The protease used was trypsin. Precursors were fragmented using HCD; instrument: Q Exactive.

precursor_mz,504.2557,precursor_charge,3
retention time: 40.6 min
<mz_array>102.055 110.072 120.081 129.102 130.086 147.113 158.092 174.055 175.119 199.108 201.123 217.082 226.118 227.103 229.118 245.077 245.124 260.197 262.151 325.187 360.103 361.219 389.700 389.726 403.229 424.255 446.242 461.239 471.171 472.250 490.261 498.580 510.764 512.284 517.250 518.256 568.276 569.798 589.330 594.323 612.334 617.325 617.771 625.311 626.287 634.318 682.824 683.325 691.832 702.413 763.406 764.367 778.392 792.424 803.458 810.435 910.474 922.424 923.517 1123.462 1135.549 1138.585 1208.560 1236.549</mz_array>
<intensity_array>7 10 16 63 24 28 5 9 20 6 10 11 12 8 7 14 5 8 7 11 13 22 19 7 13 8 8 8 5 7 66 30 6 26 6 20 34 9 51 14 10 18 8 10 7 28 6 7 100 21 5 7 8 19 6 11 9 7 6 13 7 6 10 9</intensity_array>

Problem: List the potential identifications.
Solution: KDEDLFREW(+31.99)LK
How sure: 90%
Other candidates: -

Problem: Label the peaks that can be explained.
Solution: 147.113: y1 | 260.197: y2 | 763.406: y5 | 910.474: y6 | 512.284: y7²⁺ | 1138.585: y8 | 569.798: y8²⁺ | 634.318: y9²⁺ | 691.832: y10²⁺ | 517.250: b8²⁺ | 626.287: b9²⁺ | 682.824: b10²⁺ | 129.102: y1-H2O | 130.086: y1-NH3 | 461.239: y3-NH3 | 625.311: y9-H2O²⁺ | 683.325: y10-NH3²⁺ | 226.118: b2-H2O | 227.103: b2-NH3 | 471.171: b4-NH3 | 617.771: b9-NH3²⁺ | 498.580: precursor-NH3³⁺ | 360.103: DED internal | 102.055: immonium E | 120.081: immonium F

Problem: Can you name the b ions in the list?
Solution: b8, b9 and b10.

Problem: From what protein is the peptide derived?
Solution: Barrier-to-autointegration factor (BANF1, O75531), residues 54 to 64.